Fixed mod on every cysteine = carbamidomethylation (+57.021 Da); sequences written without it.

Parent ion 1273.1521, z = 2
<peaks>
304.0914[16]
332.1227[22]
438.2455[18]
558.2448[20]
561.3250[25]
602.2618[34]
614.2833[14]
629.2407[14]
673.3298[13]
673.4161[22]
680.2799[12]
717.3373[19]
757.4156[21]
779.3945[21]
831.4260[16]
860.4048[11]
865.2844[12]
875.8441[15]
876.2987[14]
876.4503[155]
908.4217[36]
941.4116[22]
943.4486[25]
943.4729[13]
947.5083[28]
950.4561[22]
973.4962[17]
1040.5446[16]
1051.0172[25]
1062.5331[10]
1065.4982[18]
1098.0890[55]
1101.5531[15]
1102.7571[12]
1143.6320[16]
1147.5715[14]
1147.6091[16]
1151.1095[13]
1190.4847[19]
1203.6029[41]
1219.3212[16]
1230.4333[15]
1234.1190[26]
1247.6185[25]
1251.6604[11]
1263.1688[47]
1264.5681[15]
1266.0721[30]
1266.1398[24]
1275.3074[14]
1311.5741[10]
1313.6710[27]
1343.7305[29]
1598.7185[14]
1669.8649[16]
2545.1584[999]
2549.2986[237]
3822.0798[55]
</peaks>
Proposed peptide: MNQEVLNIFNPVQAAPTFDQIR, probability 60%
Identified fragments: b(5) (602.2618); y(6) (779.3945); y(7) (876.4503); y(8) (947.5083); b(10) (1203.6029); b(15) (1669.8649)

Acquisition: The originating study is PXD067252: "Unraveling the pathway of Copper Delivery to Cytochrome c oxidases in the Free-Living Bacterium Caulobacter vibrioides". Species of origin: Caulobacter vibrioides NA1000. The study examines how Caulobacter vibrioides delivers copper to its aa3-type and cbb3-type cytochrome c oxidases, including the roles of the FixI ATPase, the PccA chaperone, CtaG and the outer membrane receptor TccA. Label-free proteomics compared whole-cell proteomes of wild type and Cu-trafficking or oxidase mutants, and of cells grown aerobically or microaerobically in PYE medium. The sample: strain: NA1000; material: whole cells. Peptides were produced with trypsin as the protease. These spectra were measured on timsTOF Pro.